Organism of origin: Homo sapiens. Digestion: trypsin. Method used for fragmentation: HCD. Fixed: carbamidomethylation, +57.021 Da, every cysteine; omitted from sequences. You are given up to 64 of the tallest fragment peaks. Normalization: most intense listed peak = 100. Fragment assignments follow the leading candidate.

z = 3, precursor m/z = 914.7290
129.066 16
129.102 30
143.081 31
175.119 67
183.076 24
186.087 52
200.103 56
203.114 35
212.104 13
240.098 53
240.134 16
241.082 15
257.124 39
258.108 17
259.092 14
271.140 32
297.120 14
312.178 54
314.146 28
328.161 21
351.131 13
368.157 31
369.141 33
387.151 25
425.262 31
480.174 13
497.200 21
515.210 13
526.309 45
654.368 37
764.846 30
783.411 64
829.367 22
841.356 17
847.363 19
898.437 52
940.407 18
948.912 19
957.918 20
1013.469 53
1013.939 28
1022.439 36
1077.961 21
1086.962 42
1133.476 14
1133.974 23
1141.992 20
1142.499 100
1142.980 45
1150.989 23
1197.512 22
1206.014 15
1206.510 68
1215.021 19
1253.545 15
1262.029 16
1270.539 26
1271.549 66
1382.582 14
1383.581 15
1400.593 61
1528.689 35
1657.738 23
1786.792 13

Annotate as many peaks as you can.
175.119 is y1, 186.087 is b2, 200.103 is int. AQ, 240.098 is int. QE-H2O, 241.082 is int. EE-H2O, 257.124 is int. QQ, 258.108 is int. QE, 259.092 is int. EE, 297.120 is b3-NH3, 312.178 is y2, 314.146 is b3, 328.161 is int. AQQ, 369.141 is int. QEE-H2O, 387.151 is int. QEE, 425.262 is y3, 515.210 is int. QQEE, 526.309 is y4, 654.368 is y5, 764.846 is y12++, 783.411 is y6, 829.367 is y13++, 898.437 is y7, 948.912 is y15-H2O++, 957.918 is y15++, 1013.469 is y8, 1022.439 is y16++, 1077.961 is y17-H2O++, 1086.962 is y17++, 1141.992 is y18-H2O++, 1142.499 is y9, 1150.989 is y18++, 1206.014 is y19-H2O++, 1206.510 is y19-NH3++, 1215.021 is y19++, 1253.545 is y10-H2O, 1270.539 is y20-NH3++, 1271.549 is y10, 1382.582 is y11-H2O, 1383.581 is y11-H2O iso1, 1400.593 is y11, 1528.689 is y12, 1657.738 is y13

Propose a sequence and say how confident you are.
[+43.0058]-AAQQQEEQEEKEEEDDEQTLHR 99%

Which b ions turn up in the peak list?
b2 and b3.

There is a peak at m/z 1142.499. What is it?
At m/z 1142.499 the ion is y9, which denotes the last 9 residues (EDDEQTLHR), charge 1+.